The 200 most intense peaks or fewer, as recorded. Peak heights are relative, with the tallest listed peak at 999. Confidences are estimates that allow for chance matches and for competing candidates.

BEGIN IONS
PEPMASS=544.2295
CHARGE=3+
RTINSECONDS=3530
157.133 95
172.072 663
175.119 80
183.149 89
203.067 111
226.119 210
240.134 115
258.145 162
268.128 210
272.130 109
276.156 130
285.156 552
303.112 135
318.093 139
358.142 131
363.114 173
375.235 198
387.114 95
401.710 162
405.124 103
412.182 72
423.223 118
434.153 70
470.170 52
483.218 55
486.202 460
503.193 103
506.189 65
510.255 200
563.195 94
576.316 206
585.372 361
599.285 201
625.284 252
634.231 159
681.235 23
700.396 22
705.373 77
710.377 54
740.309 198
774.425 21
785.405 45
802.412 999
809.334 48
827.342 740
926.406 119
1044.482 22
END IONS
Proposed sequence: MC[Carbamidomethyl]AAEAAVSDDSFEK (prob. 99%)
Elemental formula: C66H103N17O27S2
Calculated monoisotopic mass: 1629.6651 Da
Precursor mass error: +1.0 ppm
Matched intensity: 33%
Bond coverage: 11 of 14
Source protein: Albumin 1 (alb1, P21848)
Observed mass: 1629.667 Da
Order taken from the database: M1-A3, E14-K15
What each peak is: y7 = 827.342; y5 = 625.284; y4 = 510.255; y6 = 740.309; b3 = 363.114; y2-H2O = 258.145; b6 = 634.231; internal SDD = 318.093; internal C[Carbamidomethyl]AA = 303.112; y2 = 276.156; y8 = 926.406; y3 = 423.223; internal SDDS = 405.124; b5 = 563.195; b4 = 434.153; y7-H2O = 809.334

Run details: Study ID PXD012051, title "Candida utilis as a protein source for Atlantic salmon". In terms of species, the sample is from Salmo salar. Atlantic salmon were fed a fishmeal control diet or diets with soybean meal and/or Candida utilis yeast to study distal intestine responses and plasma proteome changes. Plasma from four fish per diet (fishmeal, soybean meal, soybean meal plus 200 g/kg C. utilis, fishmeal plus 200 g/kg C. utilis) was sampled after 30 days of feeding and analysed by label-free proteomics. The sample: material: blood plasma. The proteins underwent trypsin digestion. The instrument was Q Exactive.